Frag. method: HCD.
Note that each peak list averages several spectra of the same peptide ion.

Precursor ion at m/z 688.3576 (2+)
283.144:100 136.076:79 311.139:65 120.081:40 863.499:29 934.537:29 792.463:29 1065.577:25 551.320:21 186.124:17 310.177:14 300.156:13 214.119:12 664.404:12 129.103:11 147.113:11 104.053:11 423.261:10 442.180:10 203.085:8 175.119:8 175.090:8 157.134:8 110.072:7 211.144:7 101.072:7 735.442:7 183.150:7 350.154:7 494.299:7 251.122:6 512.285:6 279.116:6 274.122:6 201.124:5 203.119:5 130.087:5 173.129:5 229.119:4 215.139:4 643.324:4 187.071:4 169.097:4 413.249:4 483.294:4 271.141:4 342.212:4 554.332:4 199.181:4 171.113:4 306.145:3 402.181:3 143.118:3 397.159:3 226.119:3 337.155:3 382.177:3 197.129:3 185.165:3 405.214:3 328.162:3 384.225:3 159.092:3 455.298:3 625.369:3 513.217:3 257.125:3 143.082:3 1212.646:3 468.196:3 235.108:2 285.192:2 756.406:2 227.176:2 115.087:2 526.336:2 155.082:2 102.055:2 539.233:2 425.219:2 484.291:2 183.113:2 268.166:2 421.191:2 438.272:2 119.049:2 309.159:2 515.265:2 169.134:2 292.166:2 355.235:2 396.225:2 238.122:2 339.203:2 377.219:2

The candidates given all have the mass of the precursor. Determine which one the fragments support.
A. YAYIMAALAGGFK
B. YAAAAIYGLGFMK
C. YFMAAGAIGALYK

C fits best. Matching the b and y ions to the spectrum gives 3 for A, 5 for B and 15 for C.

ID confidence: 99%
Peak labels: 104.053 -> M immonium, 115.087 -> int(AA-CO), 120.081 -> F immonium, 129.103 -> y1-H2O, 130.087 -> y1-NH3, 136.076 -> Y immonium, 143.082 -> int(AA), 143.118 -> int(IG-CO), 147.113 -> y1, 171.113 -> int(IG), 175.090 -> int(MA-CO), 203.085 -> int(MA), 251.122 -> int(FM-CO), 271.141 -> int(AAGA), 274.122 -> int(MAA), 279.116 -> int(FM), 283.144 -> a2, 292.166 -> y2-H2O, 310.177 -> y2, 311.139 -> b2, 350.154 -> int(FMA), 355.235 -> int(IGAL), 405.214 -> int(GALY), 421.191 -> int(FMAA), 423.261 -> y3, 442.180 -> b3, 494.299 -> y4, 513.217 -> b4, 551.320 -> y5, 664.404 -> y6, 735.442 -> y7, 792.463 -> y8, 863.499 -> y9, 934.537 -> y10, 1065.577 -> y11, 1212.646 -> y12